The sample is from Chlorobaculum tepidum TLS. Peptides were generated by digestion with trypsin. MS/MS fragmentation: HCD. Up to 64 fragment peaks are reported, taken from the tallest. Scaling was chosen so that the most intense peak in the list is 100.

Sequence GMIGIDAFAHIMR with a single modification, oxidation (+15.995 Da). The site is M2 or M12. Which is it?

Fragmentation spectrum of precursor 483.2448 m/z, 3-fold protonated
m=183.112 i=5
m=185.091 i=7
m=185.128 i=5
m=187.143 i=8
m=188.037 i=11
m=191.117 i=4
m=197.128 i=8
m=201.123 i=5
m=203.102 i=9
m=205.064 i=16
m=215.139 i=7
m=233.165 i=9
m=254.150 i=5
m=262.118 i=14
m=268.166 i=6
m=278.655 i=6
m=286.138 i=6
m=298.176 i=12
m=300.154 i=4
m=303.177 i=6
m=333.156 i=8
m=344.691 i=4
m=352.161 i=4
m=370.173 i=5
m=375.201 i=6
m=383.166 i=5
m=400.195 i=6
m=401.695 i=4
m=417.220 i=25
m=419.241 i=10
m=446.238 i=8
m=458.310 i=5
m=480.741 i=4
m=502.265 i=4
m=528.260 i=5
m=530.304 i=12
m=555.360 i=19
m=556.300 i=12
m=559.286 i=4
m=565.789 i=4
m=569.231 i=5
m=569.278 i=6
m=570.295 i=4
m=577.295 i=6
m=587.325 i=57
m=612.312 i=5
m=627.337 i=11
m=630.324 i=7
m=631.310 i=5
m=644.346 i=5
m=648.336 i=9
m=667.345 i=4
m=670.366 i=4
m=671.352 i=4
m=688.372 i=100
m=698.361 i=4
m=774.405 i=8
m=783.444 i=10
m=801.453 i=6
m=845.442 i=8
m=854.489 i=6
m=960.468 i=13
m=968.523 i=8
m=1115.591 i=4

b2 at 205.064, y4 at 556.300 and y8 at 960.468 will fit M2 but will not fit M12. The modification is on M2: GM[Oxidation]IGIDAFAHIMR.

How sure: 99%
Interpreted peaks: b2 = 205.064; y8 = 960.468; y4 = 556.300; y5 = 627.337; y3 = 419.241; y6 = 774.405; y7 = 845.442; y4++ = 278.655; b3-CH4SO = 254.150; y10++ = 565.789; y8++ = 480.741
Probable second peptide in the scan: TTIFNALTGLNQR, charge 3, m/z 483.60; its peaks: b2 = 203.102; y2 = 303.177; y3 = 417.220; y4 = 530.304; b5 = 577.295; y5 = 587.325; b6 = 648.336; y6 = 688.372; y7 = 801.453